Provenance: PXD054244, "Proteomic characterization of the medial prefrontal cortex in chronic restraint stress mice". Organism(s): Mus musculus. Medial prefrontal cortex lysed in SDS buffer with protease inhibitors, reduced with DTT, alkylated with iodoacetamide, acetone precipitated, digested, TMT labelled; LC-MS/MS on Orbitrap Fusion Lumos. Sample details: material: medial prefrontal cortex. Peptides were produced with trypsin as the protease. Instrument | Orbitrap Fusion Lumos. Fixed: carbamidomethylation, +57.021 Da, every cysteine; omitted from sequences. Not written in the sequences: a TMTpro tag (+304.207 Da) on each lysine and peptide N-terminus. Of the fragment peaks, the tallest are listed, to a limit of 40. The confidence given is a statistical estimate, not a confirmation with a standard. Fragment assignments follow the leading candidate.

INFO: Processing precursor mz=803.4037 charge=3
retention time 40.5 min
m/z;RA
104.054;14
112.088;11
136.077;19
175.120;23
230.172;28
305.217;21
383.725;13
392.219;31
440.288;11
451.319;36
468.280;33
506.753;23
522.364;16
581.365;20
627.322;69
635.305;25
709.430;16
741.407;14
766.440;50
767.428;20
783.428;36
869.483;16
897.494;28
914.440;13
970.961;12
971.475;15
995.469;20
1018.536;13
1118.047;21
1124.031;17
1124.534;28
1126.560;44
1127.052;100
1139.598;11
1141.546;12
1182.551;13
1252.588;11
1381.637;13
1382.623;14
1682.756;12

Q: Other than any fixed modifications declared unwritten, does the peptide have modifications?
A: No, nothing to report.

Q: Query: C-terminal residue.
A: R, arginine.

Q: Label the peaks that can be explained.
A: 175.120 is y1+; 627.322 is y7+; 783.428 is y8+; 392.219 is y8++; 506.753 is y11++; 1141.546 is y12+; 635.305 is y14++; 914.440 is y19++; 970.961 is y20++; 468.280 is b1+; 581.365 is b2+; 709.430 is b3+; 766.440 is b4+; 897.494 is b5+; 1139.598 is b7+; 995.469 is y11-NH3+; 1124.534 is y12-NH3+; 1252.588 is y14-NH3+; 1381.637 is y15-NH3+; 1682.756 is y18-NH3+; 440.288 is a1+; 104.054 is M immonium; 112.088 is R-NH3 immonium; 136.077 is Y immonium; 305.217 is cleaved tag

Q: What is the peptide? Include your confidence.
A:
- YLQGMLEAGEGGDRPGSGGPR (confidence 0.99)

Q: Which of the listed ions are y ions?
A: y1, y7, y8, y11, y12, y14, y19 and y20.

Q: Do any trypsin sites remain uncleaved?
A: Zero missed sites.